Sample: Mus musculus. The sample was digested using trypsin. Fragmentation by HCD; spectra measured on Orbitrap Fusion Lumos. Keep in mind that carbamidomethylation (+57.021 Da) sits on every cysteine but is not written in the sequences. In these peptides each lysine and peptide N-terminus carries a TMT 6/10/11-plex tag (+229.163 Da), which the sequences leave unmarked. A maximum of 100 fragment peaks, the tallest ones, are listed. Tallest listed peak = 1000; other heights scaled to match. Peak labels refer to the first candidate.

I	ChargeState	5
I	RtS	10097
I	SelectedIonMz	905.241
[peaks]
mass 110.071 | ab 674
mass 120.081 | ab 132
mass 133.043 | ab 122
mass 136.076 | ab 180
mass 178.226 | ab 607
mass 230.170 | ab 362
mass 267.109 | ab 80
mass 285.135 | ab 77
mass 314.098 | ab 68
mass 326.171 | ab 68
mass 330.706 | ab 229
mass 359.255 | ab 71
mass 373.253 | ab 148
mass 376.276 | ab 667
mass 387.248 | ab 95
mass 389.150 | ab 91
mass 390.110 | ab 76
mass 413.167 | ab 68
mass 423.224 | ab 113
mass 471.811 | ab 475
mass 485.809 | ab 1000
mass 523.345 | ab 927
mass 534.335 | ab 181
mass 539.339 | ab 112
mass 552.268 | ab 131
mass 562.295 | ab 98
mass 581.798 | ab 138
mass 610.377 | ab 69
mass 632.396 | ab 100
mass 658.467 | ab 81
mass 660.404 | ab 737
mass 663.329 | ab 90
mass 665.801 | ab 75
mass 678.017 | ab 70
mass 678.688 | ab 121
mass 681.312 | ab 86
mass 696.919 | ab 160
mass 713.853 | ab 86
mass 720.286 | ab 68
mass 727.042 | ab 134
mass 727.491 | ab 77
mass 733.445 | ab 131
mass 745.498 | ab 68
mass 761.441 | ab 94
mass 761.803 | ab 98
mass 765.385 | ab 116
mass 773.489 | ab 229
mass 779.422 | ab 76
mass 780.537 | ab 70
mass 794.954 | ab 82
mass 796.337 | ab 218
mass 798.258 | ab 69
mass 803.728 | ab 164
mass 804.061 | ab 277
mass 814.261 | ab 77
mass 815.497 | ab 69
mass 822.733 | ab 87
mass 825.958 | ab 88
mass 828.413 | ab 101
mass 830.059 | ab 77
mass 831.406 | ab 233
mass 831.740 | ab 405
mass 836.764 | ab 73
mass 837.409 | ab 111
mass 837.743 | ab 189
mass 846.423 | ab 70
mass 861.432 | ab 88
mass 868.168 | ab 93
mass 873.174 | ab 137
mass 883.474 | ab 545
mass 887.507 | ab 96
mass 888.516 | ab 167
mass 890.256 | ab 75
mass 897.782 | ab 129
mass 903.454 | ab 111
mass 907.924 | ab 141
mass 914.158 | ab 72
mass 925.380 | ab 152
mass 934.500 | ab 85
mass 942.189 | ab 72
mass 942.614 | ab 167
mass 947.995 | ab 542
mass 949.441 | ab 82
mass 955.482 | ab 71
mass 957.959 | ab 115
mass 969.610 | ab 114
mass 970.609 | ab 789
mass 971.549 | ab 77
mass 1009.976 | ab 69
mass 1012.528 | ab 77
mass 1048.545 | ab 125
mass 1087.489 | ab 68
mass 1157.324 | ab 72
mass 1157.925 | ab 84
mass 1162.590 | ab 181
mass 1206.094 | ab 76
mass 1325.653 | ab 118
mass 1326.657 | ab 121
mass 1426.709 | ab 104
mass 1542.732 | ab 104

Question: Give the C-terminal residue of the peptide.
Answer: Residue: lysine (K).

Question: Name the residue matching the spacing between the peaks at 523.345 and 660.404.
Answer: The step is 137.059; histidine (H) has residue mass 137.059 and matches it.

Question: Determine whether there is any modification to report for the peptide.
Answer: No.

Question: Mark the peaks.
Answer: immonium H at 110.07; immonium F at 120.08; immonium C(cam) at 133.04; immonium Y at 136.08; tag ion at 230.17; internal EH at 267.11; internal HF at 285.14; internal PVE at 326.17; y3++ at 330.71; b3++ at 373.25; y1 at 376.28; y4++ at 387.25; internal CLD at 389.15; internal NCD at 390.11; internal PPVE at 423.22; b5++ at 485.81; y2 at 523.35; b6++ at 534.34; internal PPVEE at 552.27; y7++ at 581.80; b8++ at 632.40; b2 at 658.47; y3 at 660.40; y8++ at 663.33; b14+++ at 678.02; internal PPVEEE at 681.31; b9++ at 696.92; y9++ at 713.85; b15+++ at 727.04; b3-H2O at 727.49; b3 at 745.50; b10++ at 761.44; b16+++ at 765.39; y4 at 773.49; b17+++ at 803.73; b17+++ isotope at 804.06; b11++ at 825.96; b18+++ at 837.41; b18+++ isotope at 837.74; b12++ at 883.47; y5 at 888.52; b20+++ at 903.45; y12++ at 907.92; a5 at 942.61; b13++ at 948.00; b5 at 970.61; y6 at 1048.55; y7 at 1162.59; y8 at 1325.65; y8 isotope at 1326.66; y9 at 1426.71

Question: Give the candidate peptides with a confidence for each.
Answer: AKSPQPPVEEEDEHFDDTVVCLDTYNCDLHFK, near certain, 99%